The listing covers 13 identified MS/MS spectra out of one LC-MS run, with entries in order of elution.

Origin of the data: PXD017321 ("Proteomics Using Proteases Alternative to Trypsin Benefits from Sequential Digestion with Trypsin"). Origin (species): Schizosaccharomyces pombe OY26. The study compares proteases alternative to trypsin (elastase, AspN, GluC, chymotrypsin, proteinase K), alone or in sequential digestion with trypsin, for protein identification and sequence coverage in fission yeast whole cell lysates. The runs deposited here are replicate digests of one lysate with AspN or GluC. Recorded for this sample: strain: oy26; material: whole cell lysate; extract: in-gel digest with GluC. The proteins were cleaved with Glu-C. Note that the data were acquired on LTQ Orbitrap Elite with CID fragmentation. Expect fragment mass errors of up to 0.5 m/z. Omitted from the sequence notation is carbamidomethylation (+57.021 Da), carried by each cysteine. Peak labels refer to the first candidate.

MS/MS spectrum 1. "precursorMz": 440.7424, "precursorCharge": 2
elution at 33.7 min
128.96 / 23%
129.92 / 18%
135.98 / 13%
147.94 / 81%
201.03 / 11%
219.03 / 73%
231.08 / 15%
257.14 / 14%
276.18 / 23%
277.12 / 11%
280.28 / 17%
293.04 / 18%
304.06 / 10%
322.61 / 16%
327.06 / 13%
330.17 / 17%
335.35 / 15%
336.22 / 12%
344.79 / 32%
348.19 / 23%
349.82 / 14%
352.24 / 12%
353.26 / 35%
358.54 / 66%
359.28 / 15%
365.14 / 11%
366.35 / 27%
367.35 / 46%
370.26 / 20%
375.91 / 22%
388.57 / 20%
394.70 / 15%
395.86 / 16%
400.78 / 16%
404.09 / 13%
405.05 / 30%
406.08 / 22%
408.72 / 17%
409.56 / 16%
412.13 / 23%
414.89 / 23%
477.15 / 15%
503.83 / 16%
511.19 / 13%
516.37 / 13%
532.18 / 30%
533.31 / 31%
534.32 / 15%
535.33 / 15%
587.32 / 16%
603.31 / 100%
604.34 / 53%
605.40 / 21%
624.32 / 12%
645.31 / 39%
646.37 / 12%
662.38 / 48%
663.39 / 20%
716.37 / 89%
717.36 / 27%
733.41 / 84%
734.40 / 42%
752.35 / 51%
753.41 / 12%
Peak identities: 147.94: y(1); 219.03: y(2); 348.19: y(3); 511.19: y(4); 624.32: y(5); 752.35: y(6); 257.14: b(2); 370.26: b(3); 533.31: b(4); 662.38: b(5); 733.41: b(6); 367.35: b(6)(2+); 201.03: y(2)-H2O; 352.24: b(3)-H2O; 353.26: b(3)-NH3; 645.31: b(5)-NH3; 716.37: b(6)-NH3; 135.98: immonium Y; 646.37: b(5)-NH3 isotope; 663.39: b(5) isotope; 717.36: b(6)-NH3 isotope; 734.40: b(6) isotope; 753.41: y(6) isotope
Likeliest peptide: KKLYEAE
Est. probability: 99%
Molecular formula: C40H65N9O13 | Intensity explained: 47% | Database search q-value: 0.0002 | Source protein: Protein hob1 (hob1, O74352)

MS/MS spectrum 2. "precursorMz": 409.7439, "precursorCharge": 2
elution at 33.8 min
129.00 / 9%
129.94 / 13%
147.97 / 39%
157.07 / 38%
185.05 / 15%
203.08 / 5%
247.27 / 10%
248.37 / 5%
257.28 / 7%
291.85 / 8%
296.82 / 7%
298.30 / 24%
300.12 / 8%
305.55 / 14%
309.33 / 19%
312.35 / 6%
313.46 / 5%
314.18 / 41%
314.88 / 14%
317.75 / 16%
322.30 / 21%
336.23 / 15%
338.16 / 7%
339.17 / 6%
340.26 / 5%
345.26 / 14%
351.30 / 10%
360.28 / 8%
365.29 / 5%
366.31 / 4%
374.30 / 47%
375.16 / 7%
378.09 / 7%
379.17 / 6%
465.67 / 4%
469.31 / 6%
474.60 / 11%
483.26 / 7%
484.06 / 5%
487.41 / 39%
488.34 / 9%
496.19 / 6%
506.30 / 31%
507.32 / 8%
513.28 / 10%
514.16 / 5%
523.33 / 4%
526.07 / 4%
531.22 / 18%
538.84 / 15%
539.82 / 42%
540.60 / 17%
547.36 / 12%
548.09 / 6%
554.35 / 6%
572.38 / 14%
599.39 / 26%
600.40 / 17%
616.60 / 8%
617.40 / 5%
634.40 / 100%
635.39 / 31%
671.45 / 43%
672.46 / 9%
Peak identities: 147.97: y(1); 247.27: y(2); 378.09: y(3); 506.30: y(4); 634.40: y(5); 317.75: y(5)(2+); 374.30: y(6)(2+); 185.05: b(2); 572.38: b(5); 671.45: b(6); 554.35: b(5)-H2O; 157.07: a(2); 507.32: y(4) isotope; 635.39: y(5) isotope; 672.46: b(6) isotope
Likeliest peptide: ALKKMVE
Est. probability: 99%
Molecular formula: C36H67N9O10S | Intensity explained: 42% | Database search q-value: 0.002 | Source protein: Probable citrate synthase, mitochondrial (cit1, Q10306)

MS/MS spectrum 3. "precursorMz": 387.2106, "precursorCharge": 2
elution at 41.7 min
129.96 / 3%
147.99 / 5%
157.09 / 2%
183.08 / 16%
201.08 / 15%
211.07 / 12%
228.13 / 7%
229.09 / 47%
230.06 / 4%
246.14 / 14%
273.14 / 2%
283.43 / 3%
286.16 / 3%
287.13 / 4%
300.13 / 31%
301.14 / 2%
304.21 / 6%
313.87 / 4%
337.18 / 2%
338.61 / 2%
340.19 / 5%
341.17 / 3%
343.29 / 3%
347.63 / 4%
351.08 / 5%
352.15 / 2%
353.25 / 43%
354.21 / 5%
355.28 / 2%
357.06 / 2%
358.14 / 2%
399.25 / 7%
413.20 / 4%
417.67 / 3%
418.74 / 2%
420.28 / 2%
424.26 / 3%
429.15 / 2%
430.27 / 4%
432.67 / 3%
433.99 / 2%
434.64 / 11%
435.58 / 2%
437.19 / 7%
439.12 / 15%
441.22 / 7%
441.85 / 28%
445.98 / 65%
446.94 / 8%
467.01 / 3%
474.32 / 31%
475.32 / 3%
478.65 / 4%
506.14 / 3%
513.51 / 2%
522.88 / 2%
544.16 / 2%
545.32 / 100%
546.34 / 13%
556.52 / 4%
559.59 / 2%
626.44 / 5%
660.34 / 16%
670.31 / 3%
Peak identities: 147.99: y(1); 304.21: y(2); 474.32: y(4); 545.32: y(5); 660.34: y(6); 229.09: b(2); 300.13: b(3); 399.25: b(4); 626.44: b(6); 286.16: y(2)-H2O; 287.13: y(2)-NH3; 211.07: b(2)-H2O; 201.08: a(2); 475.32: y(4) isotope; 546.34: y(5) isotope
Likeliest peptide: LDAVARE
Est. probability: 99%
Molecular formula: C32H56N10O12 | Intensity explained: 48% | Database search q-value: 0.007 | Source protein: Multifunctional protein ura1 (ura1, Q09794)

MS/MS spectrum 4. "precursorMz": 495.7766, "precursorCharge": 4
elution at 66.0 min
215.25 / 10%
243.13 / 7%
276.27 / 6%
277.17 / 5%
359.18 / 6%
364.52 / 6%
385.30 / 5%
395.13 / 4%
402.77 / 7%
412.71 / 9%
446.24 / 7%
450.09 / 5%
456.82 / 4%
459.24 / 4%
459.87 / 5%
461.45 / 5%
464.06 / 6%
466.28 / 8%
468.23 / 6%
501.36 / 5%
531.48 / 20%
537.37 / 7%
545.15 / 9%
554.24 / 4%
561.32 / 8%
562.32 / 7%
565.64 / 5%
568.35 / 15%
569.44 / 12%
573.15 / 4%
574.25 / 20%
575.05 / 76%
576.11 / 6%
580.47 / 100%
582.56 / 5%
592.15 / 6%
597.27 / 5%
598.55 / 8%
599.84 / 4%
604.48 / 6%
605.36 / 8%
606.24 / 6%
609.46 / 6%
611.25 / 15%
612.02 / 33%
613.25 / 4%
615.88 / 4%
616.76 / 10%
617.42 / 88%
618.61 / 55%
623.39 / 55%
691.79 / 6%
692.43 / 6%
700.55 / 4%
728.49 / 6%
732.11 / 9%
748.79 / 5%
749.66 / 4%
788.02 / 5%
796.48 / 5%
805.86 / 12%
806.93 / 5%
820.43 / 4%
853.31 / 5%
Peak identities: 276.27: y(2); 446.24: y(4); 561.32: y(5); 820.43: y(7); 531.48: y(9)(2+); 575.05: y(10)(2+); 412.71: y(11)(3+); 805.86: y(14)(2+); 623.39: y(16)(3+); 243.13: b(2); 598.55: b(5); 612.02: b(16)(3+); 215.25: a(2)
Likeliest peptide: LEKLNFSSLKMKDAVKE
Est. probability: 99%
Molecular formula: C88H150N22O27S | Intensity explained: 32% | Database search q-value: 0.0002 | Source protein: Probable proteasome subunit alpha type-7 (pre10, O59770)

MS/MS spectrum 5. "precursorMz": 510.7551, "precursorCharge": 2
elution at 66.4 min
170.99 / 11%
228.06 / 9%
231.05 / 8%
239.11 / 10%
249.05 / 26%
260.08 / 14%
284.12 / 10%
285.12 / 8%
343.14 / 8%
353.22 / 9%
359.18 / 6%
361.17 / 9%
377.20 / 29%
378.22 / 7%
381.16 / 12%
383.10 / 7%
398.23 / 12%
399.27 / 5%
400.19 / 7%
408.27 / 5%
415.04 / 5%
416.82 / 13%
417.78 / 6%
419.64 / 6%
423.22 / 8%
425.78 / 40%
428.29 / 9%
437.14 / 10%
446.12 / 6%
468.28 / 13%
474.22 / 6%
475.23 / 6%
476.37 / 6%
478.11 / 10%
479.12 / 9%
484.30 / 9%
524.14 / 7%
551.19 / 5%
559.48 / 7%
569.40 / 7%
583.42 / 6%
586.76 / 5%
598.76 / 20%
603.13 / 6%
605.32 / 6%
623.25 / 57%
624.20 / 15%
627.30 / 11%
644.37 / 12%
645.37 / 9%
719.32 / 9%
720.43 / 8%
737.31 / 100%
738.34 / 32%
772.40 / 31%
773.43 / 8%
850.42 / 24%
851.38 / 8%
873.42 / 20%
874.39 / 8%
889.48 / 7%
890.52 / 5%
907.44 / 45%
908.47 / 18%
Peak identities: 249.05: y(2); 377.20: y(3); 623.25: y(5); 737.31: y(6); 850.42: y(7); 425.78: y(7)(2+); 907.44: y(8); 170.99: b(2); 284.12: b(3); 398.23: b(4); 644.37: b(6); 772.40: b(7); 873.42: b(8); 231.05: y(2)-H2O; 359.18: y(3)-H2O; 605.32: y(5)-H2O; 719.32: y(6)-H2O; 889.48: y(8)-H2O; 381.16: b(4)-NH3; 627.30: b(6)-NH3; 378.22: y(3) isotope; 624.20: y(5) isotope; 738.34: y(6) isotope; 773.43: b(7) isotope; 851.38: y(7) isotope; 874.39: b(8) isotope; 890.52: y(8)-H2O isotope; 908.47: y(8) isotope
Likeliest peptide: LGLNDMKTE
Est. probability: 99%
Molecular formula: C42H73N11O16S | Intensity explained: 66% | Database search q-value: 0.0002 | Source protein: Zinc finger chaperone zpr1 (zpr1, O13724)

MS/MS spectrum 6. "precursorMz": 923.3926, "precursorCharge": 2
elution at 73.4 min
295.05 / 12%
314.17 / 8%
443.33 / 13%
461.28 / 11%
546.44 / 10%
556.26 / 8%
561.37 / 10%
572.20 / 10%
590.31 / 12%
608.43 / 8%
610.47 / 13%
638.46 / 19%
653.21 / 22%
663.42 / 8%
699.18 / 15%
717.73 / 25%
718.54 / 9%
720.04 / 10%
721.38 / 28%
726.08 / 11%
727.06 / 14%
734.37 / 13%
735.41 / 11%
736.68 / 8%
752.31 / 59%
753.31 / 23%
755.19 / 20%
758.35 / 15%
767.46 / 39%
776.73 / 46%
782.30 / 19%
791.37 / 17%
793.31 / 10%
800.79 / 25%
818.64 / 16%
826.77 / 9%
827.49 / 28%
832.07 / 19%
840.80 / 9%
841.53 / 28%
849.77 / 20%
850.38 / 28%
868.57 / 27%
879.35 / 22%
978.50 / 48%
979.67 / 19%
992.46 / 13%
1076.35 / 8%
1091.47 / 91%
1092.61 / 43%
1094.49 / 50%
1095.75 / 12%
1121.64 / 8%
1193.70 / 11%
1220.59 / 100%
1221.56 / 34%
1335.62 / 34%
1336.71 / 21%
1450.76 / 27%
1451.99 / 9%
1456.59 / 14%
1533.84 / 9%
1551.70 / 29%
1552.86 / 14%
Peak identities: 295.05: y(2); 755.19: y(6); 868.57: y(7); 1094.49: y(9); 638.46: b(6); 752.31: b(7); 978.50: b(9); 1091.47: b(10); 546.44: b(10)(2+); 1220.59: b(11); 1335.62: b(12); 1450.76: b(13); 726.08: b(13)(2+); 1551.70: b(14); 776.73: b(14)(2+); 1456.59: y(12)-NH3; 734.37: b(7)-H2O; 610.47: a(6); 753.31: b(7) isotope; 979.67: b(9) isotope; 1092.61: b(10) isotope; 1221.56: b(11) isotope; 1336.71: b(12) isotope; 1552.86: b(14) isotope
Likeliest peptide: VSADQHNPELEDDTFE
Est. probability: 99%
Molecular formula: C77H112N20O33 | Intensity explained: 56% | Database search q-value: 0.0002 | Source protein: Rho GDP-dissociation inhibitor (SPAC6F12.06, O14224)

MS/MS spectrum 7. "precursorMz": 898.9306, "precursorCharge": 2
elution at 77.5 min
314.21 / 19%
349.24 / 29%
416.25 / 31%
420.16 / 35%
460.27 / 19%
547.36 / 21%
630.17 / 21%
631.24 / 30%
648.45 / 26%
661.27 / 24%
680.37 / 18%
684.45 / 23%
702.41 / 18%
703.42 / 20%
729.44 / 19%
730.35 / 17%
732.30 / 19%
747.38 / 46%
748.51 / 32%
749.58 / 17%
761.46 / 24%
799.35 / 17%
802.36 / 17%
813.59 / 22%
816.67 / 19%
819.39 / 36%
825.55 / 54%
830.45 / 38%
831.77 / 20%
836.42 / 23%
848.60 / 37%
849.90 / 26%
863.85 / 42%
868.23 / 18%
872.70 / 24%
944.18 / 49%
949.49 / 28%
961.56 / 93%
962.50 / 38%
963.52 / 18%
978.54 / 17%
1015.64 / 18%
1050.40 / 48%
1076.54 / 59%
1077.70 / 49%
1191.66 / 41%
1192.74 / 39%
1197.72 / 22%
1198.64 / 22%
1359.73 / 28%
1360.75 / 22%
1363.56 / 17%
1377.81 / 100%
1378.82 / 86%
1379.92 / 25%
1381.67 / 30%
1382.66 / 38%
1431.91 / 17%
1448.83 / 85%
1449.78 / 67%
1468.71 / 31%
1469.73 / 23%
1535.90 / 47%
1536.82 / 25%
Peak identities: 349.24: y(3); 420.16: y(4); 836.42: y(8); 949.49: y(9); 1050.40: y(10); 1197.72: y(11); 1381.67: y(13); 1468.71: y(14); 416.25: b(4); 747.38: b(7); 848.60: b(8); 961.56: b(9); 1076.54: b(10); 1191.66: b(11); 1377.81: b(13); 1448.83: b(14); 1535.90: b(15); 825.55: b(16)(2+); 703.42: y(7)-H2O; 1363.56: y(13)-H2O; 729.44: b(7)-H2O; 830.45: b(8)-H2O; 1359.73: b(13)-H2O; 962.50: b(9) isotope; 1077.70: b(10) isotope; 1378.82: b(13) isotope; 1449.78: b(14) isotope; 1469.73: y(14) isotope; 1536.82: b(15) isotope
Likeliest peptide: VTKSPSFTLDDSVASNE
Est. probability: 99%
Molecular formula: C76H121N19O31 | Intensity explained: 60% | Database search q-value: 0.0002 | Source protein: Uncharacterized WD repeat-containing protein C1773.01 (SPBC1773.01, O94560)

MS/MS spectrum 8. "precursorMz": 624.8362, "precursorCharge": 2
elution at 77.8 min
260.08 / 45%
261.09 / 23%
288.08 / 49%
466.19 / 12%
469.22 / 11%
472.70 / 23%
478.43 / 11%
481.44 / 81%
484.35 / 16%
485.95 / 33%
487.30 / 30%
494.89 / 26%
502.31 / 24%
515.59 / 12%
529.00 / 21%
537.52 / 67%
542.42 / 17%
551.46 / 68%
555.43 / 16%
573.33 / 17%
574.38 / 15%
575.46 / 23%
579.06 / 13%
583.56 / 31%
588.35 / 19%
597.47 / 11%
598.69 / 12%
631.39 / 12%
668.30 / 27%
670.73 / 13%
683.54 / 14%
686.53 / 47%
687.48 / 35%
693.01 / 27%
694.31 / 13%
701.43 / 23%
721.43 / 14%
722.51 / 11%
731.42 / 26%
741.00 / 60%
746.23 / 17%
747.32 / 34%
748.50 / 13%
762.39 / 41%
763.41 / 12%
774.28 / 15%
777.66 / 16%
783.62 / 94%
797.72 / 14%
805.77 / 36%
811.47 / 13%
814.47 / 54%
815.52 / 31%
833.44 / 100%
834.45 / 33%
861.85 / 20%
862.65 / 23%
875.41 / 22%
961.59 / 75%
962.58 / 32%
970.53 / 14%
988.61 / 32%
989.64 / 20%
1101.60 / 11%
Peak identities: 502.31: y(4); 631.39: y(5); 762.39: y(6); 833.44: y(7); 961.59: y(8); 481.44: y(8)(2+); 288.08: b(2); 487.30: b(4); 747.32: b(6); 875.41: b(7); 988.61: b(8); 494.89: b(8)(2+); 1101.60: b(9); 551.46: b(9)(2+); 484.35: y(4)-H2O; 469.22: b(4)-H2O; 970.53: b(8)-H2O; 260.08: a(2); 748.50: b(6) isotope; 763.41: y(6) isotope; 834.45: y(7) isotope; 962.58: y(8) isotope; 989.64: b(8) isotope
Likeliest peptide: TWKAMEKLLE
Est. probability: 99%
Molecular formula: C57H93N13O16S | Intensity explained: 44% | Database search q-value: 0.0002 | Source protein: Uncharacterized oxidoreductase C26F1.07 (SPAC26F1.07, Q10494)

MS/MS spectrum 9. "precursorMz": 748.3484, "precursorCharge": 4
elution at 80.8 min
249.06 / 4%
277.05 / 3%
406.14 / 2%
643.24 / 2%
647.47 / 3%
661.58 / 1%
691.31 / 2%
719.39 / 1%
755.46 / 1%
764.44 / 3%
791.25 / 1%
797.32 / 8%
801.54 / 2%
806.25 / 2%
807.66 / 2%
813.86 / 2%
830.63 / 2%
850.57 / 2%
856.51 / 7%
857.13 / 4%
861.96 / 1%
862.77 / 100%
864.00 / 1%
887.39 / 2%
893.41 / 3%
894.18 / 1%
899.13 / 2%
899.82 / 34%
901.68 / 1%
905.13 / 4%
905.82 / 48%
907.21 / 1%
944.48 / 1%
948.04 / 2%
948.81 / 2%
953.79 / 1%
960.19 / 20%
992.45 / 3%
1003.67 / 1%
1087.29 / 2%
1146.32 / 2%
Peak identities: 806.25: y(7); 992.45: y(9); 797.32: y(21)(3+); 862.77: y(23)(3+); 905.82: y(24)(3+); 960.19: y(25)(3+); 249.06: a(2)
Likeliest peptide: IYEPVTDGTKDQCYISKSVDATSHFE
Est. probability: 90%
Molecular formula: C130H196N32O47S | Intensity explained: 65% | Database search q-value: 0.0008 | Source protein: Probable secretory pathway GDP dissociation inhibitor 1 (gdi1, Q10305)

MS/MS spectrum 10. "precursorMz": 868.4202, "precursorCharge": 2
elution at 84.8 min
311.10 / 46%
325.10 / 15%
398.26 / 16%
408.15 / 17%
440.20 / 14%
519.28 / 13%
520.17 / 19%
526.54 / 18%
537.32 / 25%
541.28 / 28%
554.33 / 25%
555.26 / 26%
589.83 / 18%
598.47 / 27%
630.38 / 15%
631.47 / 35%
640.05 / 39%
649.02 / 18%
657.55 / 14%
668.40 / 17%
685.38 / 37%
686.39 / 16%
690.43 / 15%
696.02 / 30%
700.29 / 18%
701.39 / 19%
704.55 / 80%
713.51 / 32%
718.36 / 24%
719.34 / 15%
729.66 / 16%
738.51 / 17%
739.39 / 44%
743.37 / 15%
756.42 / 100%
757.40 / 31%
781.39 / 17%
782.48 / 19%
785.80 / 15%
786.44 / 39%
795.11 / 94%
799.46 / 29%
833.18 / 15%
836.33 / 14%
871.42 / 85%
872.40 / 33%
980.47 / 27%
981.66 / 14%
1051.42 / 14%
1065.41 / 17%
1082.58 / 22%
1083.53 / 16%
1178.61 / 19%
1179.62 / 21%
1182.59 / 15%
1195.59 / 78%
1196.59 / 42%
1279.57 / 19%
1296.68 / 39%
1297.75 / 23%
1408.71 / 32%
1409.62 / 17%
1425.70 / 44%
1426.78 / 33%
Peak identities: 311.10: y(2); 440.20: y(3); 541.28: y(4); 980.47: y(8); 1051.42: y(9); 1182.59: y(10); 398.26: b(3); 554.33: b(5); 685.38: b(6); 756.42: b(7); 871.42: b(8); 1082.58: b(10); 1195.59: b(11); 598.47: b(11)(2+); 1296.68: b(12); 649.02: b(12)(2+); 1425.70: b(13); 713.51: b(13)(2+); 795.11: b(14)(2+); 537.32: b(5)-NH3; 668.40: b(6)-NH3; 1065.41: b(10)-NH3; 1178.61: b(11)-NH3; 1279.57: b(12)-NH3; 1408.71: b(13)-NH3; 686.39: b(6) isotope; 757.40: b(7) isotope; 872.40: b(8) isotope; 981.66: y(8) isotope; 1083.53: b(10) isotope; 1196.59: b(11) isotope; 1297.75: b(12) isotope; 1409.62: b(13)-NH3 isotope; 1426.78: b(13) isotope
Likeliest peptide: QIRGVMADPNLTEYE
Est. probability: 99%
Molecular formula: C74H118N20O26S | Intensity explained: 62% | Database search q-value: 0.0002 | Source protein: Heat shock protein 60, mitochondrial (hsp60, Q09864)

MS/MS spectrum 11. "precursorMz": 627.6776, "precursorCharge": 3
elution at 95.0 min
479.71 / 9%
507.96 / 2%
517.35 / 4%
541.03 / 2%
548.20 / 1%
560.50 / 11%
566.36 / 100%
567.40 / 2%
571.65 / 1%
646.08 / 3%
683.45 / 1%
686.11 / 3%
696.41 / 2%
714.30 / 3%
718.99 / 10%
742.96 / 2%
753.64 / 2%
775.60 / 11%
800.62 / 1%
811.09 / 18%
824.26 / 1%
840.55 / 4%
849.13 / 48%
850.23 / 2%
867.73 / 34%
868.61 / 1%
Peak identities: 849.13: y(15)(2+); 566.36: y(15)(3+); 646.08: b(12)(2+); 811.09: b(15)(2+); 541.03: b(15)(3+); 867.73: b(16)(2+); 560.50: y(15)-H2O(3+)
Likeliest peptide: ALPDALVRLRNATNDLE
Est. probability: 99%
Molecular formula: C80H137N25O27 | Intensity explained: 78% | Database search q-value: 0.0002 | Source protein: Tubulin-specific chaperone A (alp31, Q9Y703)

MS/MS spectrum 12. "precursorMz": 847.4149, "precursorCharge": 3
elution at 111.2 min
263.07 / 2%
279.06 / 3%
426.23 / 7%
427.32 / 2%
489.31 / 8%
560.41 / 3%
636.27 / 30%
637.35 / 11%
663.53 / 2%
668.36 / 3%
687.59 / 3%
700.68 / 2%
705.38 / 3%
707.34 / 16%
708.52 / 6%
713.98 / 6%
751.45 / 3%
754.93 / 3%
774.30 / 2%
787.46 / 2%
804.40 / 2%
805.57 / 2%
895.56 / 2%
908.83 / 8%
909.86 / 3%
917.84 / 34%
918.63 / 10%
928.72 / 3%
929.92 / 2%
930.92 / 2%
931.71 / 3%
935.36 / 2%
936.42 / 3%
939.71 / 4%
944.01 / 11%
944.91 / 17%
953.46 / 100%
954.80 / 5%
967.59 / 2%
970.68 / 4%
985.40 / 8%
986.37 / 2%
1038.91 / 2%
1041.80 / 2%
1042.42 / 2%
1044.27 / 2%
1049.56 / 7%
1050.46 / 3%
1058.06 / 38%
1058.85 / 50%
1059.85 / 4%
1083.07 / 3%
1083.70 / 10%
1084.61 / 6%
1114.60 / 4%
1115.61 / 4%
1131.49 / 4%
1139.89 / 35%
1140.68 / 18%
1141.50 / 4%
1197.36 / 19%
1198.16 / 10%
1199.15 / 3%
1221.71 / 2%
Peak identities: 263.07: y(2); 426.23: y(3); 636.27: y(5); 707.34: y(6); 1114.60: y(9); 928.72: y(15)(2+); 970.68: b(9); 1083.70: b(10); 663.53: b(12)(2+); 713.98: b(13)(2+); 917.84: b(16)(2+); 1058.06: b(19)(2+); 1139.89: b(20)(2+); 1197.36: b(21)(2+); 908.83: b(16)-H2O(2+); 944.01: b(17)-H2O(2+); 953.46: b(17)(2+) or b(9)-NH3; 427.32: y(3) isotope; 637.35: y(5) isotope; 708.52: y(6) isotope; 1084.61: b(10) isotope
Likeliest peptide: GGDNDLIERIKNTPYFAPIYDE
Est. probability: 99%
Molecular formula: C114H170N28O38 | Intensity explained: 61% | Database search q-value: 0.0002 | Source protein: Adenylosuccinate lyase (ade8, O60105)

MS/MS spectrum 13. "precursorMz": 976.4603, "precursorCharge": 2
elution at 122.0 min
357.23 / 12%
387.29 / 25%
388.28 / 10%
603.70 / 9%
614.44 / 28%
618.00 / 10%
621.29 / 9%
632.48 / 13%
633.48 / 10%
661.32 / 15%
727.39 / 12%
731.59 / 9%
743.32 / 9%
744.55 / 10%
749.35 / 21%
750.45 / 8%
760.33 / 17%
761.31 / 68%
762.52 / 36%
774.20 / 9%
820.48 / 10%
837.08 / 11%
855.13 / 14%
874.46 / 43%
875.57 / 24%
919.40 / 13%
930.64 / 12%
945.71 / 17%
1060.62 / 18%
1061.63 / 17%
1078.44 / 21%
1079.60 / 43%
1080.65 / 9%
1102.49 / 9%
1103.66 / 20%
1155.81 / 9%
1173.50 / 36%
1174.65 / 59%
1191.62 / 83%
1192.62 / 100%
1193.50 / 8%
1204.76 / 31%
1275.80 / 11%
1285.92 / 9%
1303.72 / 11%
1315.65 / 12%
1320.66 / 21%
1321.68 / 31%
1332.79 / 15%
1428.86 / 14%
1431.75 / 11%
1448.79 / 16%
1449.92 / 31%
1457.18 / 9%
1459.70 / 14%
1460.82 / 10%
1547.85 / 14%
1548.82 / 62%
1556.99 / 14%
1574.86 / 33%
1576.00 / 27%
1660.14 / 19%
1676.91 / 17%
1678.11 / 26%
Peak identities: 761.31: y(6); 874.46: y(7); 1102.49: y(9); 1459.70: y(13); 1574.86: y(14); 621.29: b(5); 749.35: b(7); 1078.44: b(10); 1191.62: b(11); 1320.66: b(12); 1448.79: b(13); 1547.85: b(14); 1676.91: b(15); 743.32: y(6)-H2O; 661.32: b(6)-NH3; 1303.72: b(12)-NH3; 1431.75: b(13)-NH3; 750.45: b(7) isotope; 875.57: y(7) isotope; 1460.82: y(13) isotope; 1576.00: y(14) isotope
Likeliest peptide: TYIDQGATDLIEQVEQE
Est. probability: 99%
Molecular formula: C83H130N20O34 | Intensity explained: 35% | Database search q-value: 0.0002 | Source protein: SUR7 family protein pun1 (pun1, O13729)